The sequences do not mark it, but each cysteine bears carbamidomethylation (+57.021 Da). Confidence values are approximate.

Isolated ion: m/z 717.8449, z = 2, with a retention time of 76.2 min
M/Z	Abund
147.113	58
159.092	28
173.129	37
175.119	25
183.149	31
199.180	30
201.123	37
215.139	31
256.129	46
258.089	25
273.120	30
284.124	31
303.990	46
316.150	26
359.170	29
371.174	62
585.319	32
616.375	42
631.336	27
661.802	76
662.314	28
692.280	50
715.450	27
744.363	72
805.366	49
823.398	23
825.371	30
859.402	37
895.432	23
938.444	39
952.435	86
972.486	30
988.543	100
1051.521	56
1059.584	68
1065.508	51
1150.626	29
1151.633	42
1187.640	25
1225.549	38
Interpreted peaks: 744.363 y6, 147.113 y1, 859.402 y7, 173.129 a2, 201.123 b2, 972.486 y8, 159.092 imm W, 316.150 b3
What it could be:
#1 LSDFIDPQEGWK [fairly high, 90%]
Cleavages seen: 6 of 11
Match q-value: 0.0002
Taxon: Bos taurus
Neutral mass: 1433.675 Da
Order not fixed by the main ion series: L1-S2, P7-W11

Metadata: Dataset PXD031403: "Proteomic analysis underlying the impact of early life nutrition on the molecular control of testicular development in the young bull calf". Species sampled: Bos taurus. Cleaved with trypsin. Instrument used: Q Exactive. Fragmentation used: HCD.